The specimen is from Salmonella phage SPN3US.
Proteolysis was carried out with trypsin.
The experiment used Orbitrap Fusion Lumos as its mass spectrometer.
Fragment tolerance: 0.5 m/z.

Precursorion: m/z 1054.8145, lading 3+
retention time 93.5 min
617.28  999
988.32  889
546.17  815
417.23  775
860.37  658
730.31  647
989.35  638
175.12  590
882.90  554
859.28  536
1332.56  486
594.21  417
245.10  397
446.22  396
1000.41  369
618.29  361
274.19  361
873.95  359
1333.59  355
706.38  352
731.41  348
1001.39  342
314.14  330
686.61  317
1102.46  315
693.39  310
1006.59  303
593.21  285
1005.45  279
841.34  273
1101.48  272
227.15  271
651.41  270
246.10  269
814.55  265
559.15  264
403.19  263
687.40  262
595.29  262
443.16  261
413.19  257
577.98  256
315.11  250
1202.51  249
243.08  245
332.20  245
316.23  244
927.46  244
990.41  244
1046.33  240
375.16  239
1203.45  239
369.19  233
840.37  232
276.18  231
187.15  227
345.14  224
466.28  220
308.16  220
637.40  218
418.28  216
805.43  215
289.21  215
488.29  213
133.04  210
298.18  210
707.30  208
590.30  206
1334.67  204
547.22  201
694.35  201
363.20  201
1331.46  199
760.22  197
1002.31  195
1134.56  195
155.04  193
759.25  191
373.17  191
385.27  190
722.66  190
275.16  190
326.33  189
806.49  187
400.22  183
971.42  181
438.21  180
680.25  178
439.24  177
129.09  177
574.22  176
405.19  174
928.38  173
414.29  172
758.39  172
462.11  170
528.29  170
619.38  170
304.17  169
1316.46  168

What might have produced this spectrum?
GTGHIQVM[Oxidation]C[Carbamidomethyl]PGFAADC[Carbamidomethyl]LETLEEIAEQNR
Probability: 99%
Alternative assignments: nothing close

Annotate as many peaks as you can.
175.12 (y1) | 289.21 (y2) | 417.23 (y3) | 418.28 (y3+i) | 438.21 (a5) | 466.28 (b5) | 546.17 (y4) | 547.22 (y4+i) | 577.98 (b11²⁺) | 594.21 (b6) | 617.28 (y5) | 618.29 (y5+i) | 651.41 (b12²⁺) | 693.39 (b7) | 730.31 (y6) | 731.41 (y6+i) | 840.37 (b8) | 841.34 (y7-H2O) | 859.28 (y7) | 860.37 (y14²⁺) | 971.42 (y8-NH3) | 988.32 (y8) | 989.35 (y8+i) | 1000.41 (b9) | 1005.45 (y17²⁺) | 1101.48 (y9) | 1202.51 (y10) | 1203.45 (y10+i) | 1331.46 (y11)

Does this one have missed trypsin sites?
None were missed.

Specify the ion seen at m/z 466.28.
The ion at m/z 466.28 is b5, corresponding to the first 5 residues (GTGHI), charge 1+.

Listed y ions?
y1, y2, y3, y4, y5, y6, y7, y8, y9, y10, y11, y14 and y17.

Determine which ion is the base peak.
m/z 617.28 is y5: the last 5 residues (AEQNR), charge 1+.